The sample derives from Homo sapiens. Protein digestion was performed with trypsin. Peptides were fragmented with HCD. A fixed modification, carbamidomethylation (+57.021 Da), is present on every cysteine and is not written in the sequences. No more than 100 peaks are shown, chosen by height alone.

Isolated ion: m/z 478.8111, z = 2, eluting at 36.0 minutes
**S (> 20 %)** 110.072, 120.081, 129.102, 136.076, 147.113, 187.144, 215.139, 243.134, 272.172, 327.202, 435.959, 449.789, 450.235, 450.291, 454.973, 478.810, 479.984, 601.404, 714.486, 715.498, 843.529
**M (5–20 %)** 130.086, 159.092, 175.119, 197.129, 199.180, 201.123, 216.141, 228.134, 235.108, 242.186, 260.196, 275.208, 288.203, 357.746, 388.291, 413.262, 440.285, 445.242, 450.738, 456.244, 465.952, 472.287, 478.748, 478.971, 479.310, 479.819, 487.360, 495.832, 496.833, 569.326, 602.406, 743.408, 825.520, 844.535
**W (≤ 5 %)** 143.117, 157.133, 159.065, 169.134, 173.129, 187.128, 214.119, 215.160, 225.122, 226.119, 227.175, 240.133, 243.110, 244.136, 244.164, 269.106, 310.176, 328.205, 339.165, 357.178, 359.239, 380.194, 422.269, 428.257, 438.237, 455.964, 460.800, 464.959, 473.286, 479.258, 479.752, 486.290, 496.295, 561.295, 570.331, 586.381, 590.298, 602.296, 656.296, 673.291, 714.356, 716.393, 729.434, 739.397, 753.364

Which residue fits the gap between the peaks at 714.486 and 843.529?
The gap is 129.043, which matches glutamate (E), residue mass 129.043.

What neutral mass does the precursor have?
(m/z − 1.00728) × 2 = 955.608 Da.

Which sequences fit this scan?
LEINVLKK
Estimated confidence: firm

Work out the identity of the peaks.
147.113: y1, 275.208: y2, 388.291: y3, 487.360: y4, 601.404: y5, 714.486: y6, 357.746: y6^2, 843.529: y7, 422.269: y7^2, 243.134: b2, 569.326: b5, 129.102: y1-18, 130.086: y1-17, 825.520: y7-18, 413.262: y7-18^2, 225.122: b2-18, 215.139: a2, 478.810: prec^2, 327.202: internal INV, 339.165: internal EIN-18, 357.178: internal EIN, 440.285: internal INVL, 456.244: internal EINV, 216.141: a2 M+1, 244.136: b2 M+1, 328.205: internal INV M+1, 479.310: prec^2 M+1, 570.331: b5 M+1, 602.406: y5 M+1, 844.535: y7 M+1

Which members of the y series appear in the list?
y1, y2, y3, y4, y5, y6 and y7.

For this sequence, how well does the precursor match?
Calculated m/z 478.8106 implies an error of +1.1 ppm.

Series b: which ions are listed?
b2 and b5.